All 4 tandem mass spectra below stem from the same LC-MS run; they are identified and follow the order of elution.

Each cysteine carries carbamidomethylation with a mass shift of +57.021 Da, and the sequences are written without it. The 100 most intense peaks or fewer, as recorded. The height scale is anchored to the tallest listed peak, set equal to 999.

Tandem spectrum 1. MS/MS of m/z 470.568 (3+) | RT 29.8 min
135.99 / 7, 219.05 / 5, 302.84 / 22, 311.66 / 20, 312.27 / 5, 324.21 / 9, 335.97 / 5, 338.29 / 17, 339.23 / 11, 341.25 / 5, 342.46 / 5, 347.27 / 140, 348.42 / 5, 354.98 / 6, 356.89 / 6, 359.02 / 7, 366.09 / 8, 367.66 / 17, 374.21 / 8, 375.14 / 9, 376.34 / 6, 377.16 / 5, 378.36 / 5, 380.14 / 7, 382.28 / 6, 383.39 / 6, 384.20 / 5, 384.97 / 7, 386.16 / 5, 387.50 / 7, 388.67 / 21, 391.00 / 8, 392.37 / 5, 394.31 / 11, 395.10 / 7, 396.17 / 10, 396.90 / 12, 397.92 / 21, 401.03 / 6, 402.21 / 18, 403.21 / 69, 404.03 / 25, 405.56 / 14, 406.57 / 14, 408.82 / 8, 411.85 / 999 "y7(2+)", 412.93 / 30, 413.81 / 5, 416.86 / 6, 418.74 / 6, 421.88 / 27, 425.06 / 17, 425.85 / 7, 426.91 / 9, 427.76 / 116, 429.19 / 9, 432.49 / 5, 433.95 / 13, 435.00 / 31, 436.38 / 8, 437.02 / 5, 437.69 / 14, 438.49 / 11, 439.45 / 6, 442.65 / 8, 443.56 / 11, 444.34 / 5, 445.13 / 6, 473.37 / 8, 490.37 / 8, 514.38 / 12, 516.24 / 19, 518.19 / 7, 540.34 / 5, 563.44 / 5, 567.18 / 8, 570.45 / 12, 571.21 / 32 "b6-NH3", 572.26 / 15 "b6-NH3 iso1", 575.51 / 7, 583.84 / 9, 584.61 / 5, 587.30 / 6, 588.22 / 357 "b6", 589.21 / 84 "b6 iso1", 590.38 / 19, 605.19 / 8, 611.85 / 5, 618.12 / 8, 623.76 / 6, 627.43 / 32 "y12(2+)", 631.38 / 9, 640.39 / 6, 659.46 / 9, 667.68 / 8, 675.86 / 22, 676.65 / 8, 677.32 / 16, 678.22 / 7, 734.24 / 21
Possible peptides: {"RSSAADAGYRRAE": "90%"}

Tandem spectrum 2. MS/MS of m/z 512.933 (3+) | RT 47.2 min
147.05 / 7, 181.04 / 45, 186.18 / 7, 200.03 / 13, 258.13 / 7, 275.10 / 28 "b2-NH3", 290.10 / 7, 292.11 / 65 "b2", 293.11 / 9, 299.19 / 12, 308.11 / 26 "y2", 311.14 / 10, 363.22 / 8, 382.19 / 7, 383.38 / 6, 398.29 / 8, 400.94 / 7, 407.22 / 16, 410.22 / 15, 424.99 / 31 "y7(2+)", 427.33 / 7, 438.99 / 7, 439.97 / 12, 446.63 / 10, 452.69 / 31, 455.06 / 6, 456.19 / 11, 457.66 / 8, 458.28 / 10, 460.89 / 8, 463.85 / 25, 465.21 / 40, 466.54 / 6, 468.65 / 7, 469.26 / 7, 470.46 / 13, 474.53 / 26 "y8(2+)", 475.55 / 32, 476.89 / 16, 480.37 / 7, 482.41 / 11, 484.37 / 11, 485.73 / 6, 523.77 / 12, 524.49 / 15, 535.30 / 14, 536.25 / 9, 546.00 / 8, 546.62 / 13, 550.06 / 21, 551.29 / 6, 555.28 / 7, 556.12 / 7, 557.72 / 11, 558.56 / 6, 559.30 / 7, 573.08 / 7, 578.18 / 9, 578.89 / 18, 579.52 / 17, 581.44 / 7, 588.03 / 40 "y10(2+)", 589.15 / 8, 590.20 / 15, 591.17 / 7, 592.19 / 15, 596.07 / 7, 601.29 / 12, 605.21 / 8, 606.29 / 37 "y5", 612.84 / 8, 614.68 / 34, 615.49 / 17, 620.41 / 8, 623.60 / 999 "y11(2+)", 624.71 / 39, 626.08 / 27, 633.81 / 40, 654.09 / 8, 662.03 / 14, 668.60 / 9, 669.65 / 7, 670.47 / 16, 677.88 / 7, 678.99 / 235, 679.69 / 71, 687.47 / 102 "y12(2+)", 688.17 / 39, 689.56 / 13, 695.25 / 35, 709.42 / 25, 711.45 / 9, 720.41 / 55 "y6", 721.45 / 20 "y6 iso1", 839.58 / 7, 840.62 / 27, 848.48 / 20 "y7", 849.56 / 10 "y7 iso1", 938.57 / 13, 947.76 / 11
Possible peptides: {"YQAQVVKNAKVCE": "99%"}

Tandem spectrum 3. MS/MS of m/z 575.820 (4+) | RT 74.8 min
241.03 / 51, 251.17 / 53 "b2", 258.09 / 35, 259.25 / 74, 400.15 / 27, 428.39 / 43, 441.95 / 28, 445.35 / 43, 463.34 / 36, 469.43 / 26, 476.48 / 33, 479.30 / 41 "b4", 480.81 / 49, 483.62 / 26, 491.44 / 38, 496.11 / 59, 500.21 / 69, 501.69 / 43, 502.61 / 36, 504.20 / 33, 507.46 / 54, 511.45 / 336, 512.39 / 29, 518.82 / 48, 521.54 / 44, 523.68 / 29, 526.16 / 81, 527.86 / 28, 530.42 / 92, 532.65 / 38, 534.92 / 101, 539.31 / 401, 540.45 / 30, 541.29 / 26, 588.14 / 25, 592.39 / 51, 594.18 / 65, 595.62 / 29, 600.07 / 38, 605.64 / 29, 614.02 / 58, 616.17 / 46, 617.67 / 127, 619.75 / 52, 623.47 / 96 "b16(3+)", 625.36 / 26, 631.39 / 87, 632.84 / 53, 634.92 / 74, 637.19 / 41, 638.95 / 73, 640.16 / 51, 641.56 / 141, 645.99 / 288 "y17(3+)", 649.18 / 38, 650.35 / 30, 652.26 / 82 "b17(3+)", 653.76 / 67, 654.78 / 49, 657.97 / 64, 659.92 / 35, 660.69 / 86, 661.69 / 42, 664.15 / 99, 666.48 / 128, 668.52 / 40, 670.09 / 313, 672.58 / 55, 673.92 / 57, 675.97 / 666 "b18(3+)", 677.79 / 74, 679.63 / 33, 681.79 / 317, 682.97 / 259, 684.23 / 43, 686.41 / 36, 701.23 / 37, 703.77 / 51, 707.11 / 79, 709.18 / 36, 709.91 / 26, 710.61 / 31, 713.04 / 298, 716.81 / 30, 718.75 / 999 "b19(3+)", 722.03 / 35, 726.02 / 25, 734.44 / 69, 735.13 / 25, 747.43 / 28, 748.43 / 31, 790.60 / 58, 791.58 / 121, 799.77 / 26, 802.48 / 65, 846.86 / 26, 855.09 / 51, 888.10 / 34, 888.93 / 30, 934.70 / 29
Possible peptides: {"HLDLLSKYKQIQLKASSAQE": "99%"}

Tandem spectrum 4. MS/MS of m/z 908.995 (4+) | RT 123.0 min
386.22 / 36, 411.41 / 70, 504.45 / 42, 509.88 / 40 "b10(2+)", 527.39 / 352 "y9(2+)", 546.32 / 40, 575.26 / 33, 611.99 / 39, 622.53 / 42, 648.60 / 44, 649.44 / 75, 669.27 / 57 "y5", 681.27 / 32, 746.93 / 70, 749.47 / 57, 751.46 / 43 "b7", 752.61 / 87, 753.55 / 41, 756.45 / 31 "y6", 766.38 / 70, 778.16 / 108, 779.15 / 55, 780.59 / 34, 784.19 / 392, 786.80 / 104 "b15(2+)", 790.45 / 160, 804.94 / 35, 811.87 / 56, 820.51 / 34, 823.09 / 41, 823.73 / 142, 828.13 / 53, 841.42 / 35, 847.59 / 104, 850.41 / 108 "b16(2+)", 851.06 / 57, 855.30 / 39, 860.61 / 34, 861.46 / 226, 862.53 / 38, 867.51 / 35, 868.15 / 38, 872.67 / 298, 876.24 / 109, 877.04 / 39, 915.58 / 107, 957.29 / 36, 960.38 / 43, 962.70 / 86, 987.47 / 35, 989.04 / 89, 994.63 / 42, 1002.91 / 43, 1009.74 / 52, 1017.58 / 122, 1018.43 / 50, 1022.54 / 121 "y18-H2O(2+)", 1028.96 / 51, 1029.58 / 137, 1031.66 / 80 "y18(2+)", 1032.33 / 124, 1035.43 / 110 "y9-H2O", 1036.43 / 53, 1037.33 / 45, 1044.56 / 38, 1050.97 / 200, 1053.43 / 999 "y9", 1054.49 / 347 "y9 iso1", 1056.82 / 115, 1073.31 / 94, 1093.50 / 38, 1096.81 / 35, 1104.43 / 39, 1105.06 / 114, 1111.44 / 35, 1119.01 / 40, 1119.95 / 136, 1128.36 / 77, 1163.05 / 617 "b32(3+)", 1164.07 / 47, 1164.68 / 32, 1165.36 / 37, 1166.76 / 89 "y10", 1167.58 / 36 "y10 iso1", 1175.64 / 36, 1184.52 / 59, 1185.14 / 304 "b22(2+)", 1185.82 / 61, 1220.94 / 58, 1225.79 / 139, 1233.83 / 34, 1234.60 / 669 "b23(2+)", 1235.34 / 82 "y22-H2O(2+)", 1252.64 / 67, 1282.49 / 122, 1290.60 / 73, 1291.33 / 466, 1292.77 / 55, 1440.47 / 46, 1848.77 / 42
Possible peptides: {"YKTVSATPAVQLAQIQFPLPTLVIPAESTTYRE": "90%"}

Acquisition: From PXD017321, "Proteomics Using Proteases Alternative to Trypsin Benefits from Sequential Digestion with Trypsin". Organism: Schizosaccharomyces pombe OY26. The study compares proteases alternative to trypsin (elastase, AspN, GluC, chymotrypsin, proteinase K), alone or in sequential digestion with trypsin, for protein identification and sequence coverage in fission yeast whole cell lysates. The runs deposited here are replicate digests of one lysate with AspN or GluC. Conditions of this sample: strain: oy26; material: whole cell lysate; extract: in-gel digest with GluC. The peptides result from digestion with Glu-C. Data were collected with CID fragmentation on LTQ Orbitrap Elite. Fragment tolerance: 0.5 m/z.